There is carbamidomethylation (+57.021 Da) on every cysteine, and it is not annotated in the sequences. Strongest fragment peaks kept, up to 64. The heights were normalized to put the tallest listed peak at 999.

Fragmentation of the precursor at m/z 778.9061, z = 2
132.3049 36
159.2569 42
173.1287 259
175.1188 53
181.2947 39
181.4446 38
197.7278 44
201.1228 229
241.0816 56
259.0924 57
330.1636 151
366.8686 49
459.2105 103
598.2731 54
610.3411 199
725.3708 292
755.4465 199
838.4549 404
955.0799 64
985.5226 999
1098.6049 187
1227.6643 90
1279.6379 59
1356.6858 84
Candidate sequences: {"SLEELFLDANHIR": "99%"}
Monoisotopic mass: 1555.7995 Da
Matched intensity: 84%
Cleavages seen: 8 of 12
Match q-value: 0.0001
Assignments: y1 175.1188 | y5 610.3411 | y6 725.3708 | y7 838.4549 | y8 985.5226 | y9 1098.6049 | y10 1227.6643 | y11 1356.6858 | b2 201.1228 | b3 330.1636 | b4 459.2105 | a2 173.1287 | EE-H2O internal 241.0816 | EE internal 259.0924

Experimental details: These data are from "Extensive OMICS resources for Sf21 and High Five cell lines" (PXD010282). Organisms in this study: Spodoptera frugiperda and Trichoplusia ni. Sample details: strain: High Five; material: cells; extract: tryptic peptides, high pH reversed-phase prefractionated; method: MaxQuant Andromeda peak list, HCD FTMS. For digestion, trypsin was used. The peak lists were processed by MaxQuant, which moves fragments of known charge to their 1+ m/z.